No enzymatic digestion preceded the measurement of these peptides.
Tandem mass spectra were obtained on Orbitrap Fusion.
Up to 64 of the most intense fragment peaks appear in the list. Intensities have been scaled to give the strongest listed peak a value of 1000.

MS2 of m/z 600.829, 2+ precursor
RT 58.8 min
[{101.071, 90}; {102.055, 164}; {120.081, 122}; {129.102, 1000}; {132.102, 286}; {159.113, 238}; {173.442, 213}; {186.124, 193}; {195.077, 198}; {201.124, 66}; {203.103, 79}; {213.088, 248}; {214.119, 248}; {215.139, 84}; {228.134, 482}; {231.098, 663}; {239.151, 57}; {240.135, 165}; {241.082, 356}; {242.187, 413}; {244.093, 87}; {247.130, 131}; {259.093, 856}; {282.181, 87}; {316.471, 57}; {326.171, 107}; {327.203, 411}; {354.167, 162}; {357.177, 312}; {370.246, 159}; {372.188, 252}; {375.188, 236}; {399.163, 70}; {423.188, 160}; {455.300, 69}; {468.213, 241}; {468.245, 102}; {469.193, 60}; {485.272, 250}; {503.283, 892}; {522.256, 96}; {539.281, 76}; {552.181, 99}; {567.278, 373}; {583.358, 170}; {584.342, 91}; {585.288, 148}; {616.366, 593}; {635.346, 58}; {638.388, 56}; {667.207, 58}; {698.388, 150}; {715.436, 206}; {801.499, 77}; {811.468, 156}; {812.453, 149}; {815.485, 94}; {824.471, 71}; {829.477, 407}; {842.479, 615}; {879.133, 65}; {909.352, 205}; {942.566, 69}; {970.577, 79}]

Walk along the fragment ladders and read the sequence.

Since the precursor at m/z 600.829 has charge 2+, its neutral mass is 1199.643 Da.

y series, C-terminal end first, starting from the mass of water plus a proton (19.018):
y1 132.102: +113.084 = L/I
y2 247.130: +115.028 = D
y3 375.188: +128.058 = Q
y4 503.283: +128.095 = K
y5 616.366: +113.083 = L/I
y6 715.436: +99.070 = V
y7 829.477: +114.041 = N
y8 942.566: +113.089 = L/I
Delta (MH+ - last y): 258.08 = a mass that would fit E + E

b series from the N-terminal end, starting value H+ (1.007):
b2 259.093: +258.086 = a mass that would fit E + E
b(n) 585.288: +326.195 = an unresolved gap

That gives [gap 258.086]LNVLKQDL; these steps do not settle the rest. L stands for leucine or isoleucine, which have the same mass.

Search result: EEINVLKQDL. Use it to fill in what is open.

258.086 = EE (calculated 258.085)
The peptide's calculated mass is 1199.640 Da.

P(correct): 99%
Interpreted peaks:
132.10  y1
247.13  y2
375.19  y3
503.28  y4
616.37  y5
715.44  y6
829.48  y7
942.57  y8
259.09  b2
585.29  b5
357.18  y3-H2O
485.27  y4-H2O
811.47  y7-H2O
812.45  y7-NH3
241.08  b2-H2O
354.17  b3-H2O
468.21  b4-H2O
469.19  b4-NH3
567.28  b5-H2O
102.06  a1
231.10  a2
186.12  internal NV-CO
214.12  internal NV
228.13  internal IN
242.19  internal LK
244.09  internal QD
327.20  internal INV
370.25  internal LKQ
372.19  internal KQD
455.30  internal NVLK
101.07  imm Q